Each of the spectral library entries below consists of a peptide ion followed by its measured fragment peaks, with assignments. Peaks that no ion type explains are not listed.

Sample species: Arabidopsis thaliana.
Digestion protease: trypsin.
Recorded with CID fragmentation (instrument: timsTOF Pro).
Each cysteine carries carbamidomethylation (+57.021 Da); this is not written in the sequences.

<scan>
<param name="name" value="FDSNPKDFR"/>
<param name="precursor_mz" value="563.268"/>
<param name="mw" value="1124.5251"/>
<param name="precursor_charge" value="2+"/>
<mass_to_charge>305.164 322.191 332.134 350.131 432.232 437.219 548.284 554.276 554.762 662.373 804.358 846.420 863.461 978.479 1125.548</mass_to_charge>
<rel_int>97 625 101 79 102 189 68 151 69 999 99 75 61 131 541</rel_int>
<assignment>"y2-NH3+" "y2+" "b3-H2O+" "b3+" "y7++" "y3+" "y4-NH3+" "prec-H2O++" "prec-NH3++" "y5+" "b7+" "y7-NH3+" "y7+" "y8+" "prec+"</assignment>
</scan>
Confidence in the match: 0.99